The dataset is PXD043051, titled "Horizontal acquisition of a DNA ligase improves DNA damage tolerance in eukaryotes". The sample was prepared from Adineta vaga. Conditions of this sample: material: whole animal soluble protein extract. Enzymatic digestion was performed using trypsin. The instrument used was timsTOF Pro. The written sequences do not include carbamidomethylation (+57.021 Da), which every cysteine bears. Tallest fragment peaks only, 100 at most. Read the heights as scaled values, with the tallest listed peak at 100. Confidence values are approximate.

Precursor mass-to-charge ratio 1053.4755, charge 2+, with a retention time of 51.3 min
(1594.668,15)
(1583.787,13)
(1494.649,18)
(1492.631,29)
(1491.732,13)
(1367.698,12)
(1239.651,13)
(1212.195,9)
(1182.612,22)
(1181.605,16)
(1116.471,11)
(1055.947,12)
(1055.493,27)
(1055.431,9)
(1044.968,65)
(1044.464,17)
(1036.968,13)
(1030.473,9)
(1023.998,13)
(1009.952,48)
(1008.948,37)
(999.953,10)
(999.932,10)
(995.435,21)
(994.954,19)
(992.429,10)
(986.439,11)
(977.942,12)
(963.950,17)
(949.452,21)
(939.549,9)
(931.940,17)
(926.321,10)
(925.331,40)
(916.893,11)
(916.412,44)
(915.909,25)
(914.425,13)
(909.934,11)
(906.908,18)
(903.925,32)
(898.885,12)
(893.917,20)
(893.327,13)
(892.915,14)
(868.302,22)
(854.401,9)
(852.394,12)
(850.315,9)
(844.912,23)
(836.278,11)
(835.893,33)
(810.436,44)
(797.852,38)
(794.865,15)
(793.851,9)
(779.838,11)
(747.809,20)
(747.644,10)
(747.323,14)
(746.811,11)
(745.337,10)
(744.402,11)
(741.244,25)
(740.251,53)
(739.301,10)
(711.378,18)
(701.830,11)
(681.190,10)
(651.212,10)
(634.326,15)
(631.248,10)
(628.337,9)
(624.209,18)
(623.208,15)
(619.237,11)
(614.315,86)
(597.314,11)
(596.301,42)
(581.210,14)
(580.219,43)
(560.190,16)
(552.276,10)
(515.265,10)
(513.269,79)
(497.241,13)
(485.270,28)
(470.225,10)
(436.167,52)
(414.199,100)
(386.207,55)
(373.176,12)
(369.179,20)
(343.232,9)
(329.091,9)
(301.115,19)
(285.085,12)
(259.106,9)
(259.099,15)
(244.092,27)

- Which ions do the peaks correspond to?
  436.17 y3, 580.22 y5, 740.25 y6, 868.30 y7, 925.33 y8, 1492.63 y13, 746.81 y13++, 931.94 y17++, 244.09 b2, 301.12 b3, 414.20 b4, 513.27 b5, 614.32 b6, 810.44 b8, 1181.61 b11, 835.89 b16++, 915.91 b17++, 1008.95 b18++, 596.30 b6-H2O, 906.91 b17-H2O++, 999.95 b18-H2O++, 485.27 a5, 1044.46 prec-H2O++, 1044.97 prec-NH3++, 916.41 b17++ 13C, 1182.61 b11 13C

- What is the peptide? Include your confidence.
  * DQGIVTPVKDQGQCGSCWA (secure, 99%)

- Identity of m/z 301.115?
  m/z 301.115 is labelled b3, which refers to the first 3 residues (DQG), charge 1+.

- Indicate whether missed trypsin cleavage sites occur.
  1, on the C-terminal side of K9.

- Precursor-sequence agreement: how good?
  The deviation from the calculated m/z of 1053.4726 is +2.8 ppm.

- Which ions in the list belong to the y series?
  y3, y5, y6, y7, y8, y13 and y17.